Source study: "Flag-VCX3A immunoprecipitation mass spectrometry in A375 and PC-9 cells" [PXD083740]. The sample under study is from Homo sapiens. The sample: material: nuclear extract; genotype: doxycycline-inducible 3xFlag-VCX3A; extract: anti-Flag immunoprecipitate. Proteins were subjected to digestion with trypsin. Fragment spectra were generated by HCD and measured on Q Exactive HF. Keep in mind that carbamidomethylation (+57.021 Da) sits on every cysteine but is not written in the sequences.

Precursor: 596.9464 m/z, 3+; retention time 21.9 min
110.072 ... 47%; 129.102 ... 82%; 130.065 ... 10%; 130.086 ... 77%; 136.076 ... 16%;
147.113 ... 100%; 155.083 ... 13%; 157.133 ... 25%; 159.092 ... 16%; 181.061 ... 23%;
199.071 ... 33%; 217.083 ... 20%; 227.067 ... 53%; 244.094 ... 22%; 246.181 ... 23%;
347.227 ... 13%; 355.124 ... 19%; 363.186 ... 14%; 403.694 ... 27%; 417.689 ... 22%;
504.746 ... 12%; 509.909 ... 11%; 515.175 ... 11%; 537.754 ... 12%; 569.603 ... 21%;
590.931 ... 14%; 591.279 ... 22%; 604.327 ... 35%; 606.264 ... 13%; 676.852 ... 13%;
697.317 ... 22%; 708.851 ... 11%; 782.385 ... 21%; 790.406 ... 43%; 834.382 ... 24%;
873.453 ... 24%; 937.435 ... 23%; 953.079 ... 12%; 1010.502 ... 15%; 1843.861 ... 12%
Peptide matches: {"EDQDKVHM[+15.9949]WEQTVK": 0.99}
Precursor mass error: +1.4 ppm
Cleavages seen: 8 of 13
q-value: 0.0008
Source protein: Structural maintenance of chromosomes protein 1A (SMC1A, Q14683)
Residues: 830-843
Species: Homo sapiens
Neutral mass: 1787.817 Da
Order taken from the database: E1-Q3, D4-V6, E10-Q11
Interpreted peaks:
147.113 → y1 +K
246.181 → y2 +V
347.227 → y3 +T
604.327 → y5 +EQ
790.406 → y6 +W
937.435 → y7 +M[+15.9949]
537.754 → y8(2+) +H
708.851 → y11(2+) +DKV
129.102 → y1-H2O
130.086 → y1-NH3
1010.502 → y8-CH4SO
676.852 → y11-CH4SO(2+)
227.067 → b2-H2O
355.124 → b3-H2O
697.317 → b6-H2O
834.382 → b7-H2O
417.689 → b7-H2O(2+)
217.083 → a2
590.931 → parent-H2O(3+)
591.279 → parent-NH3(3+)
244.094 → int. DQ
110.072 → H immonium
159.092 → W immonium